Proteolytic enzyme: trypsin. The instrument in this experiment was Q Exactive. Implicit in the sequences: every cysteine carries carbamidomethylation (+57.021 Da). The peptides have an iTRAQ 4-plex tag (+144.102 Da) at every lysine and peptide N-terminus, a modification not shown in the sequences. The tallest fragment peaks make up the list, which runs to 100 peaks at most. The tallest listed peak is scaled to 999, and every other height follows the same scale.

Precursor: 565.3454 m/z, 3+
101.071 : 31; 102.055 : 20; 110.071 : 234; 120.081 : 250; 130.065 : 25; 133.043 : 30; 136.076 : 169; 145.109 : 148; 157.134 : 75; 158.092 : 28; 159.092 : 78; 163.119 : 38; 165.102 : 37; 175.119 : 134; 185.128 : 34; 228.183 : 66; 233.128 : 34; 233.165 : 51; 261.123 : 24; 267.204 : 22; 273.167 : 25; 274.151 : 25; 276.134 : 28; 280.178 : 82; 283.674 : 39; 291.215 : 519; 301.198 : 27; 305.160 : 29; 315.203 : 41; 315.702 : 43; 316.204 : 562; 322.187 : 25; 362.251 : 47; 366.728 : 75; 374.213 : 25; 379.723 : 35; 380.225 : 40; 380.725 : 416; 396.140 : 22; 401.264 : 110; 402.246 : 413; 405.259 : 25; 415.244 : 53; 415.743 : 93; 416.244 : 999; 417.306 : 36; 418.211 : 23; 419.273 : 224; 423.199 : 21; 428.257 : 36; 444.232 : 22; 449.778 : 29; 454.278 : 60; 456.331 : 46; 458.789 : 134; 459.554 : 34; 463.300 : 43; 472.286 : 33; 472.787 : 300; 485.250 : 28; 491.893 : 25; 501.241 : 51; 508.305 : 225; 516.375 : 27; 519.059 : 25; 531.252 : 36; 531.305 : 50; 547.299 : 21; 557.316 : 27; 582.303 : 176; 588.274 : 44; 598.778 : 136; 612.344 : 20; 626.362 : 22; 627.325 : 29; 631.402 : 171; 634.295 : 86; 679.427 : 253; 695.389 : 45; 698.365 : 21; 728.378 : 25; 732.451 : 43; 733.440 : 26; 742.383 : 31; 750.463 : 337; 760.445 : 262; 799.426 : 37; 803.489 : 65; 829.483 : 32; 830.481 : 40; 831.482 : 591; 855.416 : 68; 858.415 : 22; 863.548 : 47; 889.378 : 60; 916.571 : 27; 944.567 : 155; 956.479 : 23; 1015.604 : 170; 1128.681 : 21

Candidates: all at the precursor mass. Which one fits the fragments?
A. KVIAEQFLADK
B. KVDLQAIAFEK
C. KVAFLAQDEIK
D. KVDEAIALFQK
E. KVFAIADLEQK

Answer: D (KVDEAIALFQK). Count the b and y ions that match: 3 for A, 6 for B, 3 for C, 19 for D and 4 for E.

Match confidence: 99%
Fragment annotation: b(5)^2+ = 416.244; b(5) = 831.482; b(3)^2+ = 316.204; y(1) = 291.215; b(4)^2+ = 380.725; y(2)-17 = 402.246; y(5) = 750.463; b(6)^2+ = 472.787; b(4) = 760.445; y(4) = 679.427; F immonium = 120.081; b(7)^2+ = 508.305; y(2) = 419.273; b(3) = 631.402; b(7) = 1015.604; b(6) = 944.567; whole tag = 145.109; y(2)-18 = 401.264; int(AI-28) = 157.134; a(5) = 803.489; y(6) = 863.548; a(4) = 732.451; y(3)^2+ = 283.674; b(1) = 417.306; int(AI) = 185.128; Q immonium = 101.071; int(FQ) = 276.134; a(6) = 916.571; b(2) = 516.375; y(5)-17 = 733.440; b(8) = 1128.681; E immonium = 102.055